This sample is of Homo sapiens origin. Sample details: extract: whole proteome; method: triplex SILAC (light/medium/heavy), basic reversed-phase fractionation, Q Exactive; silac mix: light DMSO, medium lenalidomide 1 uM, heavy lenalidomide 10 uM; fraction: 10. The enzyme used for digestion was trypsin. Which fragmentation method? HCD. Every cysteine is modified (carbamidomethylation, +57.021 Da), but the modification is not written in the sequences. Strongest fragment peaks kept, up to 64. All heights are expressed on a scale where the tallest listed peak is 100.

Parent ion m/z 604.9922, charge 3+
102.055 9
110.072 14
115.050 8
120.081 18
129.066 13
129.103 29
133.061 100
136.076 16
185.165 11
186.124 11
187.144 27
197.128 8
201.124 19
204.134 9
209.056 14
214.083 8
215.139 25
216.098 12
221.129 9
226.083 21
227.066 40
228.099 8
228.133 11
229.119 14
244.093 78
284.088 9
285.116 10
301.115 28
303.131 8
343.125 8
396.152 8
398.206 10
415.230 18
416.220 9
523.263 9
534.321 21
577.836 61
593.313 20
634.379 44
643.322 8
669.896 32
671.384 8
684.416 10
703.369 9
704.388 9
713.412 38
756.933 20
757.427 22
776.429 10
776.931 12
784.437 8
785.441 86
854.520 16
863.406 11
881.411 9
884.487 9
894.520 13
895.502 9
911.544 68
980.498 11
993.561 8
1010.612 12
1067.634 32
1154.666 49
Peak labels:
- y2+ +GK, 204.134
- y4+ +PN, 415.230
- y6+ +RL, 684.416
- y8+ +GI, 854.520
- y9+ +G, 911.544
- y10+ +V, 1010.612
- y11+ +G, 1067.634
- y11++, 534.321
- y12+ +S, 1154.666
- y12++, 577.836
- y13++ +L, 634.379
- y14++ +A, 669.896
- y15++ +S, 713.412
- y16++ +S, 756.933
- y17++ +G, 785.441
- b2+ +DQ, 244.093
- b3+ +G, 301.115
- y1-H2O+, 129.103
- y2-H2O+, 186.124
- y4-NH3+, 398.206
- y9-NH3+, 894.520
- y17-H2O++, 776.429
- y17-NH3++, 776.931
- b2-H2O+, 226.083
- b2-NH3+, 227.066
- b3-NH3+, 284.088
- a2+, 216.098
- GG internal, 115.050
- LS internal, 201.124
- GGI internal, 228.133
- GSSA internal, 303.131
Best match: DQGSSALSGVGGIRLPNGK
Match confidence: 0.99
Elemental formula: C75H129N25O27; Theoretical neutral mass: 1811.9490 Da; From protein: DNA-binding protein Ikaros (IKZF1, Q13422); Protein positions: 98-116; Taxon: Homo sapiens; Order not fixed by the main ion series: D1-Q2, G12-I13, R14-L15, P16-N17, G18-K19